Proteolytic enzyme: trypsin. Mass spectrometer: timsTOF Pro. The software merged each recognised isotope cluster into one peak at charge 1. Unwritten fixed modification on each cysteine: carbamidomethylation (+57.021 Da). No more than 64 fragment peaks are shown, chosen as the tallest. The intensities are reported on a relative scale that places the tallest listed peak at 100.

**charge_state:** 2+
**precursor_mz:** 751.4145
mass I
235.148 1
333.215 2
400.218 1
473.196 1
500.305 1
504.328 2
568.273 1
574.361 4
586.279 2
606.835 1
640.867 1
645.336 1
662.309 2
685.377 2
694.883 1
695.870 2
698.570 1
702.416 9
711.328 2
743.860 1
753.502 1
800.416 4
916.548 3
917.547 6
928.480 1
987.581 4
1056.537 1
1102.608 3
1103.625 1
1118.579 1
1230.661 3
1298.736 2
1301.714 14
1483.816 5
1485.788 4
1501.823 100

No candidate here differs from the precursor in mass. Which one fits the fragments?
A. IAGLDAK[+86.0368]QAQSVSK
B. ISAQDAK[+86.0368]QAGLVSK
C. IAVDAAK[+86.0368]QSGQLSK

(B)
Count the b and y ions that match: 2 for A, 14 for B and 2 for C.

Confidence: high
Marked peaks: y3 = 333.215, b4 = 400.218, b6-H2O = 568.273, y6 = 574.361, b6 = 586.279, y11-H2O++ = 606.835, y7-NH3 = 685.377, y13++ = 694.883, y7 = 702.416, b7 = 800.416, y8 = 916.548, b8 = 928.480, y9 = 987.581, b10 = 1056.537, y10 = 1102.608, y11 = 1230.661, y12 = 1301.714, prec = 1501.823